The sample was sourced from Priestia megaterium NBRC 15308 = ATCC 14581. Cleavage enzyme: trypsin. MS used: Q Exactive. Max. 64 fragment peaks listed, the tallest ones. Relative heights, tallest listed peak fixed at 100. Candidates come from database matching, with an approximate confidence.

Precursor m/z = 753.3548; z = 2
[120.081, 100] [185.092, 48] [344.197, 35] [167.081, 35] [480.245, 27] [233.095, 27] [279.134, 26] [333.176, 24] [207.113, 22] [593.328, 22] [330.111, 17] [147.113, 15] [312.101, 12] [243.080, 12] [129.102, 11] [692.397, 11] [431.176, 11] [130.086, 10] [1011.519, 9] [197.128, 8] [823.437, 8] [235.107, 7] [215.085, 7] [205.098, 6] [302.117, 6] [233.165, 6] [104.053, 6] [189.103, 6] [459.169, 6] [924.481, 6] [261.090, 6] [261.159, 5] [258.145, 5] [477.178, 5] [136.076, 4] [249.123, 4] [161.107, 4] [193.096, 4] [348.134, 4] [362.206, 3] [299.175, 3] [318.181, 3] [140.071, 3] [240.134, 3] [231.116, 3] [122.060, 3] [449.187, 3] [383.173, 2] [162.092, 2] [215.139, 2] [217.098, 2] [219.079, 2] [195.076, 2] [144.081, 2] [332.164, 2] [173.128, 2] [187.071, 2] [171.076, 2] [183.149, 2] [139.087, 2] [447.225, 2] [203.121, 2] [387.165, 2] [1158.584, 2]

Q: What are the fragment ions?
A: M immonium 104.053, F immonium 120.081, y1-H2O+ 129.102, y1-NH3+ 130.086, y1+ 147.113, int(GE) 187.071, int(MV-CO) 203.121, int(FG) 205.098, int(SF-CO) 207.113, int(SF-H2O) 217.098, int(MS) 219.079, int(MV) 231.116, a2+ 233.095, int(LF-CO) 233.165, int(SF) 235.107, b2-H2O+ 243.080, y2-H2O+ 258.145, b2+ 261.090, int(LF) 261.159, int(LFG) 318.181, b3-H2O+ 330.111, int(TMV) 332.164, y3+ 333.176, int(MVL) 344.197, int(LFGE) 447.225, b4-H2O+ 477.178, y4+ 480.245, y5+ 593.328, y6+ 692.397, y7+ 823.437, y8+ 924.481, y9+ 1011.519, y10+ 1158.584

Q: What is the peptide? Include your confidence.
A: EMSFSTMVLFGEK
How sure: 0.99

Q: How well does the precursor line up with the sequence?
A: By calculation the m/z is 753.3544, which means an error of +0.6 ppm.